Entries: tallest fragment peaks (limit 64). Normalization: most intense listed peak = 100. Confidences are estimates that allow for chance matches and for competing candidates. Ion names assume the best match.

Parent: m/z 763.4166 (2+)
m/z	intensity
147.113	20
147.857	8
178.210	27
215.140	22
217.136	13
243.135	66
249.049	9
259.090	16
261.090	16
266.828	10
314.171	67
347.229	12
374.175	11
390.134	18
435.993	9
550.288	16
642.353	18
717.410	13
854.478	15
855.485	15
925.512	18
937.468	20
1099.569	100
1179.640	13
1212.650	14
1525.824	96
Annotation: 1099.569 (y10), 1525.824 (p), 314.171 (b3), 243.135 (b2), 215.140 (a2), 937.468 (b9), 147.113 (y1), 642.353 (y12^2), 925.512 (y8), 550.288 (y10^2), 855.485 (y7 iso1), 854.478 (y7), 1212.650 (y11), 717.410 (y6), 347.229 (y3)
Possible sequences: {"LEALSSAHQLESLK": 0.99}
Molecular formula: C66H112N18O23
Cleavages seen: 9 of 13
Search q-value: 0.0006
Order taken from the database: L1-E2, L10-E11, S12-L13

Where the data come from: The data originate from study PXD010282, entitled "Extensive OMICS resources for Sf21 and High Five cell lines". The study covers Spodoptera frugiperda and Trichoplusia ni. The sample: strain: High Five; material: cells; extract: tryptic peptides, high pH reversed-phase prefractionated; method: MaxQuant Andromeda peak list, HCD FTMS. Digestion of the proteins employed trypsin. Multiply charged fragments may be listed at their singly charged m/z, since the data were charge-deconvoluted.